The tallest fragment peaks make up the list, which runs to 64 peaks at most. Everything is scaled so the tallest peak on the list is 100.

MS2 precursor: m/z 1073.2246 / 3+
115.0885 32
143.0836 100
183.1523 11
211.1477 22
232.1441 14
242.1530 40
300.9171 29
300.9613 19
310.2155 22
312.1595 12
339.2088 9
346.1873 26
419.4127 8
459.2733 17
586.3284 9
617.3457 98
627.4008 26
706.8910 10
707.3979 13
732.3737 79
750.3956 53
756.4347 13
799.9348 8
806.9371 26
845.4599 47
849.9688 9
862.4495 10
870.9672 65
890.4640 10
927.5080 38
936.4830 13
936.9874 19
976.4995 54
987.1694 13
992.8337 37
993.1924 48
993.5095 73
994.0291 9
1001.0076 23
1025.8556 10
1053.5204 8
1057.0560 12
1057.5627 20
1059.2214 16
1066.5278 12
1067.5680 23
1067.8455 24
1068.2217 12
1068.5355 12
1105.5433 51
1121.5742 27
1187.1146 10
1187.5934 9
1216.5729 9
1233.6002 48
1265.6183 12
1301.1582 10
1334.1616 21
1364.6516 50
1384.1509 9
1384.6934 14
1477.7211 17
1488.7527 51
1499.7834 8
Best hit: [Carbamyl]-VVPIVHNRPIEDVNDIMQEMIDGTINGR
Certainty: moderate, 75%
Not ruled out: nothing close
Fragment ions: 115.0885 a1, 143.0836 b1, 183.1523 internal-PI-28, 211.1477 internal-PI, 232.1441 y2, 242.1530 b2, 310.2155 internal-VPI, 339.2088 b3, 346.1873 y3, 459.2733 y4, 617.3457 y6, 706.8910 b12^2, 707.3979 b12^2+i, 732.3737 y7, 756.4347 b13^2, 845.4599 y8, 862.4495 b15-17^2, 870.9672 b15^2, 927.5080 b16^2, 976.4995 y9, 992.8337 y26^3, 1025.8556 y27^3, 1057.0560 b18^2, 1057.5627 b18^2+i, 1105.5433 y10, 1121.5742 b19^2, 1187.1146 b20^2, 1216.5729 y11-17, 1233.6002 y11, 1265.6183 y22^2, 1301.1582 b22^2, 1334.1616 y23^2, 1364.6516 y12, 1477.7211 y13, 1488.7527 y26^2

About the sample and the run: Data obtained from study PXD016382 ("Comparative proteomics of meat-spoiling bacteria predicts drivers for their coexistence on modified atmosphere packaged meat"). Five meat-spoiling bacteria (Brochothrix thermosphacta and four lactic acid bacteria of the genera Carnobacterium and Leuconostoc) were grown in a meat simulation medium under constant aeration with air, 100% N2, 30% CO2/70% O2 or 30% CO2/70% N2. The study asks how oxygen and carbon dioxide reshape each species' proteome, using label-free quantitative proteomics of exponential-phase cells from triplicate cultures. Conditions of this sample: material: bacterial cells; medium: meat simulation medium; time: exponential growth phase. Protease used: trypsin. MS2 spectra: HCD, acquired on Q Exactive HF-X.